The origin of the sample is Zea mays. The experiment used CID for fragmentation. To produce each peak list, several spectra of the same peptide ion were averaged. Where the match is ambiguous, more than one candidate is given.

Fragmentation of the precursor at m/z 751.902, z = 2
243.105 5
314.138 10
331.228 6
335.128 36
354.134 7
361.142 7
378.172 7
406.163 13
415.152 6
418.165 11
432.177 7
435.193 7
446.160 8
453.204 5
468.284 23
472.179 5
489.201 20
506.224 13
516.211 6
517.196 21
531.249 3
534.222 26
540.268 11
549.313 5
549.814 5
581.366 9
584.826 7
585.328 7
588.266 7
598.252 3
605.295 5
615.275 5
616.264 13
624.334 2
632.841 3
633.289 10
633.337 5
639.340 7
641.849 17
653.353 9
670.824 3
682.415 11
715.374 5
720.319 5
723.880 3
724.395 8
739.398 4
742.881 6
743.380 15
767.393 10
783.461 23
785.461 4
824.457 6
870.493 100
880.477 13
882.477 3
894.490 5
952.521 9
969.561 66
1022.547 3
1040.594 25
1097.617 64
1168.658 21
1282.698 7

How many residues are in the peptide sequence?
Residues: 15.

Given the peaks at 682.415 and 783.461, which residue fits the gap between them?
A residue mass of 101.048, that of threonine (T), matches the observed gap of 101.046.

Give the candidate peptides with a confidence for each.
#1 GYNAGAVSTTLHLAK (99%)

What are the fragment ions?
m/z 243.105: internal-NAG
m/z 314.138: internal-NAGA
m/z 331.228: y3
m/z 335.128: b3
m/z 378.172: a4
m/z 406.163: b4
m/z 446.160: b5-NH3
m/z 468.284: y4
m/z 506.224: a6
m/z 516.211: b6-H2O
m/z 517.196: b6-NH3
m/z 534.222: b6
m/z 549.313: y11^2+
m/z 549.814: y11^2+ isotope
m/z 581.366: y5
m/z 584.826: y12^2+
m/z 585.328: y12^2+ isotope
m/z 605.295: a7
m/z 615.275: b7-H2O
m/z 616.264: b7-NH3
m/z 632.841: y13-H2O^2+
m/z 633.289: b7
m/z 633.337: y13-NH3^2+
m/z 641.849: y13^2+
m/z 682.415: y6
m/z 720.319: b8
m/z 742.881: precursor-H2O^2+
m/z 743.380: precursor-NH3^2+
m/z 783.461: y7
m/z 870.493: y8
m/z 952.521: y9-NH3
m/z 969.561: y9
m/z 1040.594: y10
m/z 1097.617: y11
m/z 1168.658: y12
m/z 1282.698: y13

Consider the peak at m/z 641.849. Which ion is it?
At m/z 641.849: y13^2+, corresponding to the last 13 residues (NAGAVSTTLHLAK), charge 2+.

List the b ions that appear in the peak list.
b3, b4, b6, b7 and b8.

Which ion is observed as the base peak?
m/z 870.493 is y8: the last 8 residues (STTLHLAK), charge 1+.

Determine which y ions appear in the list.
y3, y4, y5, y6, y7, y8, y9, y10, y11, y12 and y13.